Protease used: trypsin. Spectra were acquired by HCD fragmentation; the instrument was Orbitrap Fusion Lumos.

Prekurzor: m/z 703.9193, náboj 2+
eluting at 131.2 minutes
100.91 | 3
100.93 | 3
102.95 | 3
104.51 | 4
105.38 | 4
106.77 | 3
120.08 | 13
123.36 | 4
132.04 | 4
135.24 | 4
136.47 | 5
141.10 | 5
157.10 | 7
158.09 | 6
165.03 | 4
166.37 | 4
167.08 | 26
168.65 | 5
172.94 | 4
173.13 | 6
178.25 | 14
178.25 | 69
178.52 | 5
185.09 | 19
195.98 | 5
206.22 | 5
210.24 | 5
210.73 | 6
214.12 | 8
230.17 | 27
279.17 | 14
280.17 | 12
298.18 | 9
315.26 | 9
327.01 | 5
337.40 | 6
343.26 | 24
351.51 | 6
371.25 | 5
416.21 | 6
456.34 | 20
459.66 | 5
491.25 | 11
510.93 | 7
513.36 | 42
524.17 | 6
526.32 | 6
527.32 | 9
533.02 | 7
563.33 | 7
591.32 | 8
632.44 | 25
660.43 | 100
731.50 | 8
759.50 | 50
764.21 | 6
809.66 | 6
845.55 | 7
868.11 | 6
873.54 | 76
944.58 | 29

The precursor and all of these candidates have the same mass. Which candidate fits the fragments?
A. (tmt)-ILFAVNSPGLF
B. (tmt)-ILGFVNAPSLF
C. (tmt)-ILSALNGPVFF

The answer is B.

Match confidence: near certain, 99%
Assignments: 660.43 = b4 | 873.54 = b6 | 759.50 = b5 | 513.36 = b3 | 944.58 = b7 | 230.17 = cleaved tag | 167.08 = int PS-H2O | 632.44 = a4 | 343.26 = b1 | 456.34 = b2 | 185.09 = int PS | 279.17 = y2 | 120.08 = imm. F | 280.17 = int PSL-H2O | 315.26 = a1 | 298.18 = int PSL | 214.12 = int VN | 731.50 = a5 | 845.55 = a6 | 157.10 = int PS-CO